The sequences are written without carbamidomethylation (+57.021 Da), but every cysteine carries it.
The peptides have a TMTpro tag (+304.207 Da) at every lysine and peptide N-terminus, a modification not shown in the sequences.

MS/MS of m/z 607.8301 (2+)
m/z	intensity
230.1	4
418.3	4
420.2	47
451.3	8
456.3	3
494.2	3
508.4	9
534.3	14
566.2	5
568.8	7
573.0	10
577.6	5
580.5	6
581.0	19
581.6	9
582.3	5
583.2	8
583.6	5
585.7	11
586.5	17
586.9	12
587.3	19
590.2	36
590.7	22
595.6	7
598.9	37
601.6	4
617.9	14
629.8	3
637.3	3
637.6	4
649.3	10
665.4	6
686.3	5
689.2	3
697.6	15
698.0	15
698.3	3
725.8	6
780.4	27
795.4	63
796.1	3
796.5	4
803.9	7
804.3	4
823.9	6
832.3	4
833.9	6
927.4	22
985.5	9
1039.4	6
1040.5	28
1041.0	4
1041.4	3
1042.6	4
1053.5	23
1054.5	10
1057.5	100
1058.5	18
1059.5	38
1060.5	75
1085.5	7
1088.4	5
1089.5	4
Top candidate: DGTAMFLR
Confidence in the match: 99%
Elemental formula: C47[13C]7H88N12[15N]2O15S
Theoretical neutral mass: 1213.6450 Da
Precursor error: +0.5 ppm
Protein: Single-stranded DNA-binding protein (KY5_2580, A0A291Q7S6)
Organism: Streptomyces formicae
Observed mass: 1213.646 Da
Residues whose order the peaks leave open: G2-T3
Fragment matches:
* 795.4 = y7+
* 420.2 = b1+
* 598.9 = precursor-H2O++
* 1040.5 = b7+
* 780.4 = b5+
* 927.4 = b6+
* 649.3 = b4+
* 418.3 = y3-NH3+
* 637.3 = y5+

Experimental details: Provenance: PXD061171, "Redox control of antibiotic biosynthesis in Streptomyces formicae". The sample under study is from Streptomyces formicae. Sample details: material: whole-cell biomass; medium: SFM agar; time: 5 days growth. Peptides were produced with trypsin as the protease. Instrument: Orbitrap Eclipse, CID. Expect fragment mass errors of up to 0.5 m/z.